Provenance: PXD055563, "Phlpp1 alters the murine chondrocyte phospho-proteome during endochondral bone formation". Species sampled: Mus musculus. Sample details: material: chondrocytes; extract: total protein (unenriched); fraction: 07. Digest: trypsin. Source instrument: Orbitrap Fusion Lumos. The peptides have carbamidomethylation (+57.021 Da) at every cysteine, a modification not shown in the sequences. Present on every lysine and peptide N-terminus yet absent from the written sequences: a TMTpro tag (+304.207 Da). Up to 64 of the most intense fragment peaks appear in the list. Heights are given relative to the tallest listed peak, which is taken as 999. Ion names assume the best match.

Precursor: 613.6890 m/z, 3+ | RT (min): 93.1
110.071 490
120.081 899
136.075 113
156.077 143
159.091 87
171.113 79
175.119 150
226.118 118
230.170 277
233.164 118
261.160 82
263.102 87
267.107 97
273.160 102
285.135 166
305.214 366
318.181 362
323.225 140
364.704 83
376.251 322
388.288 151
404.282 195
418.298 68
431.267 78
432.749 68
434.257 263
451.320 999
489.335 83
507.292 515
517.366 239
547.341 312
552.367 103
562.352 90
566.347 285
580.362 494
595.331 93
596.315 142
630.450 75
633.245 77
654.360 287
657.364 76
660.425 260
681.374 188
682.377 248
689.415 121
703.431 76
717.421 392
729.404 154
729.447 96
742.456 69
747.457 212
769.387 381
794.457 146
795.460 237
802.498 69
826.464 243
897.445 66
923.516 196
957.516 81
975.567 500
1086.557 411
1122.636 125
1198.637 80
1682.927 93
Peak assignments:
y1 +K	451.320
y2 +E	580.362
y3 +H	717.421
y4++ +F	432.749
b1 +E	434.257
b2 +L	547.341
b3 +L	660.425
b4 +S	747.457
b6 +LD	975.567
b7 +F	1122.636
y2-H2O	562.352
b4-H2O	729.447
imm(H)	110.071
imm(F)	120.081
intact tag	305.214
Likeliest peptide: ELLSLDFHEK
Assignment confidence: 0.99
Chemical formula: C72[13C]14H137N15[15N]4O24
Precursor error: +0.9 ppm
Explained intensity: 41%